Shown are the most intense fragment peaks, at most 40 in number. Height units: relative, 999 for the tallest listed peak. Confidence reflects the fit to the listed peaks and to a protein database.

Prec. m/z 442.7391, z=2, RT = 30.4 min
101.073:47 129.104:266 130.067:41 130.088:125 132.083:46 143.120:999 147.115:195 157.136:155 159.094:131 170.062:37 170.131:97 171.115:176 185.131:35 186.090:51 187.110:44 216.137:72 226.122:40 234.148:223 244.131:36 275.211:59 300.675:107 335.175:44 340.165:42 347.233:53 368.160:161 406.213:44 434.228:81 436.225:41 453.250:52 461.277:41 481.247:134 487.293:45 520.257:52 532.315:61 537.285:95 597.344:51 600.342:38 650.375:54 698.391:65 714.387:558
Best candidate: WTIEHAK, 0.90
PTMs: none; Formula: C41H61N11O11; Monoisotopic mass: 883.4552 Da; Error: +9.5 ppm; Explained intensity: 19%; Bonds covered: 3 of 6; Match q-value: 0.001; Residues the ladder does not order: I3-A6
Peak assignments: 129.104 y1-H2O; 130.088 y1-NH3; 147.115 y1; 159.094 imm. W; 434.228 p-NH3^2; 597.344 y5; 698.391 y6

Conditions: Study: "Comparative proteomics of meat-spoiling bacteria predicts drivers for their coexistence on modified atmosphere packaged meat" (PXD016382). Recorded for this sample: material: bacterial cells; medium: meat simulation medium; time: exponential growth phase. The peptides come from proteins digested with trypsin. Tandem mass spectra were obtained on Q Exactive HF-X by means of HCD fragmentation.